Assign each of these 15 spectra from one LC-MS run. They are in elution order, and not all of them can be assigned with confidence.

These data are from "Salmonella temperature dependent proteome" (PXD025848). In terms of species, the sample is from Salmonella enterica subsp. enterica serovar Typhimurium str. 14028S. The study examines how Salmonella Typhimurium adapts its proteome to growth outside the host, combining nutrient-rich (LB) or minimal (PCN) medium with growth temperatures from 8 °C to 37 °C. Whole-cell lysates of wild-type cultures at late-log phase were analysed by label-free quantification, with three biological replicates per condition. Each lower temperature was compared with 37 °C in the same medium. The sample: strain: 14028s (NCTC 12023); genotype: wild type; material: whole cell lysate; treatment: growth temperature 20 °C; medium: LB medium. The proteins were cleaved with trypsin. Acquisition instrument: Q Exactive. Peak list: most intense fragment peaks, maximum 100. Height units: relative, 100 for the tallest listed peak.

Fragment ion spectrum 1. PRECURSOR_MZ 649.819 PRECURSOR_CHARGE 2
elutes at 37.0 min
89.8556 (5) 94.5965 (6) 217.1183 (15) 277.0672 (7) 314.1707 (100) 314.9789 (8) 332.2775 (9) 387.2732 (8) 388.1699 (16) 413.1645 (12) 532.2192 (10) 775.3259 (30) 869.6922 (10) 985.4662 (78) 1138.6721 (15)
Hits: no peptide assigned

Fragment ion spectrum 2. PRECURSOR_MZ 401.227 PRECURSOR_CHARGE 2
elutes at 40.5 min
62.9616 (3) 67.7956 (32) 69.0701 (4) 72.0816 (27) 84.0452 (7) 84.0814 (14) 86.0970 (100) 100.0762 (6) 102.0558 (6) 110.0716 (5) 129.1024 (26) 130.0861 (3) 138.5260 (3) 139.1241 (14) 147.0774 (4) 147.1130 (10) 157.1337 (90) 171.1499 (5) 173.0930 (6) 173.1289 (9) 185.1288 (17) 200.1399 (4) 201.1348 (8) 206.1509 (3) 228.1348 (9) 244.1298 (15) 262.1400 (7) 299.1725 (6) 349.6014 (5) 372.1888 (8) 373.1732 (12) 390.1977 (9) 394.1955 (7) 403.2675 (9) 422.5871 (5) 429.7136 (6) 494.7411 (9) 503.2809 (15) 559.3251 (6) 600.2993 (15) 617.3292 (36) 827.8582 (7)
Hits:
  ALNLQDK - fairly high
Bonds covered: 5 of 6 | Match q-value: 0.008 | From protein: Large ribosomal subunit protein uL10 (rplJ, P0A297)
Annotation:
* 84.0452 = immonium Q-17
* 84.0814 = immonium K-17
* 86.0970 = immonium L/I
* 129.1024 = y1-18
* 130.0861 = y1-17
* 147.1130 = y1
* 157.1337 = a2
* 185.1288 = b2
* 200.1399 = int. LN-28
* 228.1348 = int. LN
* 244.1298 = y2-18
* 262.1400 = y2
* 299.1725 = b3
* 372.1888 = y3-18
* 373.1732 = y3-17
* 390.1977 = y3
* 503.2809 = y4
* 600.2993 = y5-17
* 617.3292 = y5

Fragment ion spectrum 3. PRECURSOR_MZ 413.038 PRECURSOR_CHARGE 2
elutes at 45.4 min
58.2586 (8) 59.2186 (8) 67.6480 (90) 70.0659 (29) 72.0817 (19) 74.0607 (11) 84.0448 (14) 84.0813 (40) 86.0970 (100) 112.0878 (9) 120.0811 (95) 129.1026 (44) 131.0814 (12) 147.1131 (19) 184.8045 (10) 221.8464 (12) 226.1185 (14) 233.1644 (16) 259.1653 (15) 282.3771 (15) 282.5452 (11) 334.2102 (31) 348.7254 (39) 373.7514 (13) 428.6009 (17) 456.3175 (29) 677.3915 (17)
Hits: not identified

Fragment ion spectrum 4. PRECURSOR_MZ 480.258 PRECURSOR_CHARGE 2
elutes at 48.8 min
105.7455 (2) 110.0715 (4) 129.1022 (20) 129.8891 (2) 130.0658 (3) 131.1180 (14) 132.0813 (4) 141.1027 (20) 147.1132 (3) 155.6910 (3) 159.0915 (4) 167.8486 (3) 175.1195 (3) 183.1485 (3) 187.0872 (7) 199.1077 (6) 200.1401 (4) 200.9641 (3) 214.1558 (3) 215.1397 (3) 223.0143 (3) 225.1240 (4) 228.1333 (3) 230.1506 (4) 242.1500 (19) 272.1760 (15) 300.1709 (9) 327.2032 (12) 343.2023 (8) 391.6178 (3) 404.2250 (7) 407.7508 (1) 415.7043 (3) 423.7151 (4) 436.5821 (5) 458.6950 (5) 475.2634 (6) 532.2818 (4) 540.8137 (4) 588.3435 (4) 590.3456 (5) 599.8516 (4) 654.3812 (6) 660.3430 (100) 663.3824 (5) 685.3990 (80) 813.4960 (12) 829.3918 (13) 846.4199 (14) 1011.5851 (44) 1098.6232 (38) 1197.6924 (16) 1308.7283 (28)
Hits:
  LWGAQTQR - medium
Annotation:
* 159.0915 = immonium W
* 175.1195 = y1
* 272.1760 = a2
* 300.1709 = b2
* 404.2250 = y3
* 423.7151 = y7^2
* 532.2818 = y4
* 660.3430 = y6
* 829.3918 = y7-17
* 846.4199 = y7
Probably co-isolated: IQVSPTKPLATQR, 3+, precursor 480.29. Ions: b2 242.1500, y4 475.2634, y5 588.3435, y6 685.3990, y7 813.4960, y10 1098.6232, y11 1197.6924

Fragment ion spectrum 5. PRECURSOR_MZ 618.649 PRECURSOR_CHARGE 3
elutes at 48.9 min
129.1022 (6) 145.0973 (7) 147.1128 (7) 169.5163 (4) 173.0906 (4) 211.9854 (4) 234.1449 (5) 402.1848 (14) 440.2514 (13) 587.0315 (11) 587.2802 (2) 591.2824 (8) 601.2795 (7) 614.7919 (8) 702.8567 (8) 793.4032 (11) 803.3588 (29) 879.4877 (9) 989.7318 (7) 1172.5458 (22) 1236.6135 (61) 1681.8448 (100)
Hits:
  ATPPKLEDKAPDSPEMK - fairly high
Bonds covered: 4 of 16 | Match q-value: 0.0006
Annotation:
* 129.1022 = y1-18
* 145.0973 = a2
* 147.1128 = y1
* 173.0906 = b2
* 402.1848 = y7^2
* 591.2824 = y5
* 803.3588 = y7
* 1681.8448 = y15

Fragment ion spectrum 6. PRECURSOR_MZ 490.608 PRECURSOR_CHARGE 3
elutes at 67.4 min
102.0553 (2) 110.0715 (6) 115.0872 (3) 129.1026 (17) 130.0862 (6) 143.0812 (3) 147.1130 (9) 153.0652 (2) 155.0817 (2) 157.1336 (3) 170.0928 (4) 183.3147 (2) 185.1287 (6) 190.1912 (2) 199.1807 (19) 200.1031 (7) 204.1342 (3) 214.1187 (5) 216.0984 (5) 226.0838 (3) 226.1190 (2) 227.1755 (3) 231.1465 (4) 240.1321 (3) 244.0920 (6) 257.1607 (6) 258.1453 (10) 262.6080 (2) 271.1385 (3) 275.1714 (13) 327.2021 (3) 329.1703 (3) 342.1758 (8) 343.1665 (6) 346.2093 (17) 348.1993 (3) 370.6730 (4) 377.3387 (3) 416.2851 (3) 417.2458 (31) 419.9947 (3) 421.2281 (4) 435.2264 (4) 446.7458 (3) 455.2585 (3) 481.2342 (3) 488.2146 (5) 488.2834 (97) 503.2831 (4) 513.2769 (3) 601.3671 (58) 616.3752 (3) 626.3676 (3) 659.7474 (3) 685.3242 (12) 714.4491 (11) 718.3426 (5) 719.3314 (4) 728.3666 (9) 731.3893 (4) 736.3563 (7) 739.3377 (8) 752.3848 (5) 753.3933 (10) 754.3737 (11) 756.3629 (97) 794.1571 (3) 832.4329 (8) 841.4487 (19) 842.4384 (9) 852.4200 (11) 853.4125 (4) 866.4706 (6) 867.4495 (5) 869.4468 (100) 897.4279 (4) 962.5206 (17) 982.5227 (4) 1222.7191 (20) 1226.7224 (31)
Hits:
  NEVRDAALIAAAQK - high
Bonds covered: 9 of 13 | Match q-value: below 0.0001
Annotation:
* 102.0553 = immonium E
* 115.0872 = int. AA-28
* 129.1026 = y1-18
* 130.0862 = y1-17
* 143.0812 = int. AA
* 147.1130 = y1
* 157.1336 = int. AL-28
* 185.1287 = int. AL
* 199.1807 = int. LI-28
* 200.1031 = int. AQ
* 214.1187 = int. AAA
* 216.0984 = a2
* 226.0838 = b2-18
* 227.1755 = int. LI
* 244.0920 = b2
* 257.1607 = y2-18
* 258.1453 = y2-17
* 271.1385 = int. AAQ
* 275.1714 = y2
* 327.2021 = int. IAAA
* 342.1758 = int. AAAQ
* 346.2093 = y3
* 417.2458 = y4
* 435.2264 = b8^2
* 488.2834 = y5
* 601.3671 = y6
* 685.3242 = b6
* 714.4491 = y7
* 728.3666 = a7
* 739.3377 = b7-17
* 756.3629 = b7
* 841.4487 = a8
* 852.4200 = b8-17
* 869.4468 = b8
* 982.5227 = b9
* 1226.7224 = y12

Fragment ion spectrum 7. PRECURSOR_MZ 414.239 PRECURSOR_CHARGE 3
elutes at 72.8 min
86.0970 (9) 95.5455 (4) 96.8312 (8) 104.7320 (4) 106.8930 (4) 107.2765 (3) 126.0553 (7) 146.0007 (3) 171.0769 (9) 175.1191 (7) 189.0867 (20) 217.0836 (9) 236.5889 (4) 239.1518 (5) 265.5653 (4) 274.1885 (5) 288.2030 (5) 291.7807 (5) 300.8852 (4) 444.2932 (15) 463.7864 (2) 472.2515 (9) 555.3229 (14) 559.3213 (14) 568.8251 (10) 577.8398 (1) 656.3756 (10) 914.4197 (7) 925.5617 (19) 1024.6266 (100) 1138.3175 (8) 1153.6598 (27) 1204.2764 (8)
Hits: unknown

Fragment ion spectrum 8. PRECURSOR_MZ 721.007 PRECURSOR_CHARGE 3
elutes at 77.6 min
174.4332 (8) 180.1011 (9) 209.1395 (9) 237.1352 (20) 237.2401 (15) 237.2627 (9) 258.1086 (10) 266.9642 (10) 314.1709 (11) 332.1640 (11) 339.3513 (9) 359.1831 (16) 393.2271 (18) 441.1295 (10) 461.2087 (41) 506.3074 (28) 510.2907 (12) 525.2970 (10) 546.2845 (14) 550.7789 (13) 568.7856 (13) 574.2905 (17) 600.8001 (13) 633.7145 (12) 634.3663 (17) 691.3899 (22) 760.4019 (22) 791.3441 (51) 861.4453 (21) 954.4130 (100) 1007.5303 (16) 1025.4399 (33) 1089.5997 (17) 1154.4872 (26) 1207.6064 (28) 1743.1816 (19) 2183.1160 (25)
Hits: no peptide assigned

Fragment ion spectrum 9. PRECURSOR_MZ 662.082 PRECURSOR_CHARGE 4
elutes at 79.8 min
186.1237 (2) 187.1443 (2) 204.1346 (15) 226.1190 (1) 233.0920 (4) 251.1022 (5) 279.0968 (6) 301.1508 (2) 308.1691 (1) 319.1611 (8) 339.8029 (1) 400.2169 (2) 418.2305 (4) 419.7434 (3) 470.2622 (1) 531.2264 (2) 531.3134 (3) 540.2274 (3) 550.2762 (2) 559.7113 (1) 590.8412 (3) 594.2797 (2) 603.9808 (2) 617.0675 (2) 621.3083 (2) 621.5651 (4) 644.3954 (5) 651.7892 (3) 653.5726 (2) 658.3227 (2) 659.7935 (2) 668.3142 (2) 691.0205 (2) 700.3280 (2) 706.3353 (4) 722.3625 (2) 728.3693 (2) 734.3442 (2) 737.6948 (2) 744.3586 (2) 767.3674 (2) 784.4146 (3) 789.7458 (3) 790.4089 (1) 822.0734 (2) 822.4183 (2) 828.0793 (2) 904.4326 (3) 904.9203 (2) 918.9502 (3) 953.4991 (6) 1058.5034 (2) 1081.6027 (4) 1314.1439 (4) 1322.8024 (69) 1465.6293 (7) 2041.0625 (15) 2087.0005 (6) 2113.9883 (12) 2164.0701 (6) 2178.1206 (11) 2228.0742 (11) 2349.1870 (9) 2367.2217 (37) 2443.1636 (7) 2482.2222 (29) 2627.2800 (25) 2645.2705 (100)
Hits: none found

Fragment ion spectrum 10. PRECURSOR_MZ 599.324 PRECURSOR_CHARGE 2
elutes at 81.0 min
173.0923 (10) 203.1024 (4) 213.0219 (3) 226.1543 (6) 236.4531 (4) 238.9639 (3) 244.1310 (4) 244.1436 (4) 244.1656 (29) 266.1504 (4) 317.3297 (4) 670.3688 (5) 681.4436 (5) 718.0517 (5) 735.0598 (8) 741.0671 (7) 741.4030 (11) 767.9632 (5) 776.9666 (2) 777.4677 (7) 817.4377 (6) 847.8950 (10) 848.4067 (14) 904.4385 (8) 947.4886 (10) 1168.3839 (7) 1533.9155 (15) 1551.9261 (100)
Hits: unidentified

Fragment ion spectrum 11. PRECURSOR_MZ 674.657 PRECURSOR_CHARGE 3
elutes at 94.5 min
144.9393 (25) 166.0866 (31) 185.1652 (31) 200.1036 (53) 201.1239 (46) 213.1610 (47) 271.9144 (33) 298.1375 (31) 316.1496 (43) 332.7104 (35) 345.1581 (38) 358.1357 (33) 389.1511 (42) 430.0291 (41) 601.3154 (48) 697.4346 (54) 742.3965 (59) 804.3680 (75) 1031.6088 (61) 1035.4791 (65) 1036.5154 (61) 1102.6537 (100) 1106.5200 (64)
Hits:
  SDLVDLC[Carbamidomethyl]LAAC[Carbamidomethyl]DGKLDEK - low
Annotation:
* 298.1375 = b3-18
* 316.1496 = b3
* 345.1581 = int. C[Carbamidomethyl]LA
* 389.1511 = int. DLC[Carbamidomethyl]
* 804.3680 = y14^2
* 1035.4791 = y9
* 1106.5200 = y10

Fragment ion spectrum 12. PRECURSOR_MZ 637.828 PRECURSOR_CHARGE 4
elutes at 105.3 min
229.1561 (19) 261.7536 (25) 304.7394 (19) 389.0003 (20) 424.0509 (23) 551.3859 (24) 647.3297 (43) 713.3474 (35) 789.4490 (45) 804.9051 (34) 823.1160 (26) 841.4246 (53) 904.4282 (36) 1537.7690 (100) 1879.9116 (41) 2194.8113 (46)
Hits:
  ELREQANVALMFLTGRDNEVDK - low
Annotation:
* 647.3297 = y11^2
* 804.9051 = y14^2
* 841.4246 = b7
* 1537.7690 = y13

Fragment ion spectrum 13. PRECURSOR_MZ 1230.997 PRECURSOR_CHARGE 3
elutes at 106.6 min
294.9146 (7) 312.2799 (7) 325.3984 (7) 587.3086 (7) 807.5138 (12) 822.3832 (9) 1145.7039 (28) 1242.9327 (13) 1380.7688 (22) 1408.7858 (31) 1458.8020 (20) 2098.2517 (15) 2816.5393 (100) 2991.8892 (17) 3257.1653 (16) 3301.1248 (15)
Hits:
  TNSSSSVLVGPLFGSSGTGPVTVGNTAAPVAAPAPVAPKK - low
Annotation:
* 807.5138 = y8
* 1145.7039 = y12
* 1408.7858 = y31^2
* 2816.5393 = y31

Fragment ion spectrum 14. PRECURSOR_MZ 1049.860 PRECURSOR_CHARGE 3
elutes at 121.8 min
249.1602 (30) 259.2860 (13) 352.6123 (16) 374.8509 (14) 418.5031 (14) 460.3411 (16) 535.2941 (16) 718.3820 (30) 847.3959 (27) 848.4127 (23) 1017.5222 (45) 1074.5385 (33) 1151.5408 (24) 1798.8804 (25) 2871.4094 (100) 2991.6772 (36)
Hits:
  YIGSYTALMDGRLDAVVFTGGIGENAAMVR - low
Annotation:
* 249.1602 = a2
* 847.3959 = y8
* 1017.5222 = y10
* 1074.5385 = y11
* 2871.4094 = y28

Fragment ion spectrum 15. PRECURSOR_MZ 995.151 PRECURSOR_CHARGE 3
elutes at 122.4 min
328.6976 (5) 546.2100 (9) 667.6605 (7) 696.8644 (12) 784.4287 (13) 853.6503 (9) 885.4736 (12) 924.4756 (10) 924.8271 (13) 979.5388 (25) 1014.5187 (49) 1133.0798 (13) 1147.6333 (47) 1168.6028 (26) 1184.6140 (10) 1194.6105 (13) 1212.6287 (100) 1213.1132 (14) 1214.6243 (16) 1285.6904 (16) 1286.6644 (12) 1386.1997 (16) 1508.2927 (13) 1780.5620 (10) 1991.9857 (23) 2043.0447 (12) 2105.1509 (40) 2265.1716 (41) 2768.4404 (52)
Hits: no peptide assigned
Part of the spectrum fits: LAGTERGVTEPTPTFSAC[Carbamidomethyl]FGAAFLTLHPTQYAEVLVK, 4+, precursor 995.76. Ions: b8 784.4287, b9 885.4736, b10 1014.5187, y10 1147.6333, b12 1212.6287, y19 2105.1509, y20 2265.1716